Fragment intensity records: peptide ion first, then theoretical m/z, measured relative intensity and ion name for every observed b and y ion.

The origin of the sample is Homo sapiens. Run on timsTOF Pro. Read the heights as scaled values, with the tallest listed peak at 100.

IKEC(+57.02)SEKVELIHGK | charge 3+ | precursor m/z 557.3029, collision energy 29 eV
1329.708=24 "b11"
1216.624=16 "b10"
1103.540=24 "b9"
1052.610=15 "y9"
974.498=7 "b8"
923.567=7 "y8"
875.429=13 "b7"
795.472=47 "y7"
778.909=52 "y13^2"
747.334=24 "b6"
733.887=52 "b12^2"
714.861=83 "y12^2"
696.404=100 "y6"
650.340=40 "y11^2"
618.292=60 "b5"
608.816=63 "b10^2"
570.325=59 "y10^2"
567.361=96 "y5"
526.809=39 "y9^2"
487.752=43 "b8^2"
454.277=80 "y4"
438.218=37 "b7^2"
398.240=52 "y7^2"
371.229=34 "b3"
341.193=88 "y3"
204.134=48 "y2"

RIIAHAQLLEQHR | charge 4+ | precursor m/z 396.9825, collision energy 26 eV
994.543=2 "y8"
795.447=11 "y6"
790.468=12 "b7"
682.363=8 "y5"
662.410=31 "b6"
637.372=4 "b11^2"
591.373=26 "b5"
569.279=13 "y4"
454.314=100 "b4"
452.280=10 "b8^2"
440.236=34 "y3"
395.738=43 "b7^2"
383.277=11 "b3"
331.708=17 "b6^2"
312.178=26 "y2"
296.190=47 "b5^2"
270.192=16 "b2"

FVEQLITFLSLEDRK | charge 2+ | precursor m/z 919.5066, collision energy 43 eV
1591.869=15 "y13"
1462.826=20 "y12"
1334.768=11 "y11"
1221.684=20 "y10"
1108.600=32 "y9"
1007.552=22 "y8"
978.529=16 "b8"
860.484=28 "y7"
831.461=58 "b7"
747.400=21 "y6"
730.413=25 "b6"
660.367=39 "y5"
617.329=100 "b5"
547.283=15 "y4"
504.245=73 "b4"
418.241=28 "y3"
376.187=25 "b3"
303.214=33 "y2"
247.144=33 "b2"

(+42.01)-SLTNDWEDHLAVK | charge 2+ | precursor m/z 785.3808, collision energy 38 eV
1423.649=45 "b12"
1327.628=42 "y11"
1324.580=44 "b11"
1253.543=18 "b10"
1226.580=58 "y10"
1140.459=32 "b9"
1112.537=37 "y9"
1003.400=34 "b8"
997.510=41 "y8"
811.431=99 "y7"
759.331=34 "b6"
682.388=63 "y6"
573.251=100 "b5"
567.361=77 "y5"
458.225=16 "b4"
430.302=87 "y4"
344.182=48 "b3"
317.218=85 "y3"
246.181=41 "y2"
243.134=50 "b2"

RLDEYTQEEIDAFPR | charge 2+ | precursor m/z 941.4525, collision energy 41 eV
1610.733=26 "b13"
1392.628=6 "b11"
906.432=27 "b7"
847.431=28 "y7"
778.373=25 "b6"
718.388=15 "y6"
605.304=39 "y5"
514.262=32 "b4"
490.277=100 "y4"
419.240=33 "y3"
385.219=23 "b3"
272.172=54 "y2"

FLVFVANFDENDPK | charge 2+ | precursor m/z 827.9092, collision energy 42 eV
1394.659=40 "y12"
1296.626=41 "b11"
1295.590=13 "y11"
1148.522=32 "y10"
1049.453=79 "y9"
978.416=37 "y8"
938.513=6 "b8"
864.373=41 "y7"
791.445=33 "b7"
717.305=25 "y6"
606.365=16 "b5"
602.278=25 "y5"
507.297=23 "b4"
473.235=33 "y4"
360.228=63 "b3"
359.193=6 "y3"
261.160=70 "b2"
244.166=100 "y2"

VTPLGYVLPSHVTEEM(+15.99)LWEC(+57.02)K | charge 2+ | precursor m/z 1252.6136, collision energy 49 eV
1340.586=21 "y10"
843.497=100 "b8"
735.349=67 "y5"
730.413=30 "b7"
631.345=81 "b6"
468.282=36 "b5"
436.186=61 "y3"
307.143=80 "y2"

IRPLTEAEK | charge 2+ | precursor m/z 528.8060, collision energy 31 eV
910.499=49 "b8"
787.420=26 "y7"
781.457=97 "b7"
710.420=100 "b6"
690.367=58 "y6"
581.377=50 "b5"
577.283=35 "y5"
480.329=78 "b4"
476.235=39 "y4"
347.193=75 "y3"
276.155=69 "y2"
270.192=71 "b2"